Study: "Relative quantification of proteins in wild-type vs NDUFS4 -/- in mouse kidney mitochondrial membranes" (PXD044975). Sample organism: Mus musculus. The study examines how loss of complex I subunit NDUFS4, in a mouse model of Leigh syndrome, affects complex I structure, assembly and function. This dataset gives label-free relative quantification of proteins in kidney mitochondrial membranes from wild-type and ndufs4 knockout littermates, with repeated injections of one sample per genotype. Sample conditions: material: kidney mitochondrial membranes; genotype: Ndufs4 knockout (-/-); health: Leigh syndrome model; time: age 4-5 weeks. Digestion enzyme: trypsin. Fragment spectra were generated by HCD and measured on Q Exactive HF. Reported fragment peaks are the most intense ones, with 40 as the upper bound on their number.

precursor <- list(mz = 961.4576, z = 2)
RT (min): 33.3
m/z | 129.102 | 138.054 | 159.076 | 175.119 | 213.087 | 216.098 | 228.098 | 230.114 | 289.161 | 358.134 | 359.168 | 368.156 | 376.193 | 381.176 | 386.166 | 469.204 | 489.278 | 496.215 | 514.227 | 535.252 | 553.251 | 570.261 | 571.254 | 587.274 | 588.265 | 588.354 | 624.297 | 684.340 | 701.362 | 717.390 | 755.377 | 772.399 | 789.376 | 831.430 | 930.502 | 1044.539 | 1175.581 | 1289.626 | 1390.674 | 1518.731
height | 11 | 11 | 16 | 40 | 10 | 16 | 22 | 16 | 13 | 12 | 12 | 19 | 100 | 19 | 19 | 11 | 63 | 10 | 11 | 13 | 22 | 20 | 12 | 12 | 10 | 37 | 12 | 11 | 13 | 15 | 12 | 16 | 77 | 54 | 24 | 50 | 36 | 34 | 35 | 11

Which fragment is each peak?
175.119 -> y1; 289.161 -> y2; 376.193 -> y3; 489.278 -> y4; 717.390 -> y6; 831.430 -> y7; 930.502 -> y8; 1044.539 -> y9; 1175.581 -> y10; 1289.626 -> y11; 1390.674 -> y12; 1518.731 -> y13; 159.076 -> b2; 359.168 -> y3-NH3; 228.098 -> b3-H2O; 386.166 -> b5-H2O; 514.227 -> b6-H2O; 216.098 -> internal TN; 230.114 -> internal TQ

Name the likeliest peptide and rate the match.
TGSGTQTNMNVNEVISNR - 0.99